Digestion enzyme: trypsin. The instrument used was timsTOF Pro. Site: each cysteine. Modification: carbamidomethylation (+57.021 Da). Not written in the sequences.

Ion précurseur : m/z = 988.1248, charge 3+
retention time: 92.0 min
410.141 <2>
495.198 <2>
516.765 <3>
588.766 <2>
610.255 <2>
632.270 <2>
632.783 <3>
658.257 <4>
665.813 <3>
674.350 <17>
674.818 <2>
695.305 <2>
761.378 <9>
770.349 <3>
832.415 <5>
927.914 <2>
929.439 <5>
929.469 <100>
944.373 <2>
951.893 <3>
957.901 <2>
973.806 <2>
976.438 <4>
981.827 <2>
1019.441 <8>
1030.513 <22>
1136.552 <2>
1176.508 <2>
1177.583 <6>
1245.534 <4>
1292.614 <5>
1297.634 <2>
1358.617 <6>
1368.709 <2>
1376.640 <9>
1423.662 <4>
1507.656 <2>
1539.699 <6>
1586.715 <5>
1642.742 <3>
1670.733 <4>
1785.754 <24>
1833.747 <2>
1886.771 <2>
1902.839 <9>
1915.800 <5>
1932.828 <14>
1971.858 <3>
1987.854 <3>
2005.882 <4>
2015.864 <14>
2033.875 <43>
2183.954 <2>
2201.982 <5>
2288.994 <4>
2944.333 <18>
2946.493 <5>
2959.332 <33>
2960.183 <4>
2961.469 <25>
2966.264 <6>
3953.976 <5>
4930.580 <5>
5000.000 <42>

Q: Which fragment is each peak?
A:
mz,ion
674.350,y6
761.378,y7
832.415,y8
929.469,y9
1030.513,y10
1177.583,y11
1292.614,y12
1423.662,y13
1586.715,y14
976.438,b7
1176.508,b9
588.766,b9(2+)
632.270,b10(2+)
1376.640,b11
1539.699,b12
770.349,b12(2+)
1670.733,b13
1785.754,b14
1932.828,b15
2033.875,b16
2201.982,b18
2288.994,b19
1245.534,b10-18
1358.617,b11-18
1915.800,b15-17
957.901,b15-18(2+)
2015.864,b16-18
2183.954,b18-18
1642.742,a13
2005.882,a16
410.141,int. YMD

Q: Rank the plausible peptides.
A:
#1 YDIWHFNAESIYMDFTPASPSESVR | 99%

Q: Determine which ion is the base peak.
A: m/z 929.469: y9, the last 9 residues (PASPSESVR), charge 1+.

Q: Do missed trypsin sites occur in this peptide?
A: The peptide contains none.

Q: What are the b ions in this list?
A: b7, b9, b10, b11, b12, b13, b14, b15, b16, b18 and b19.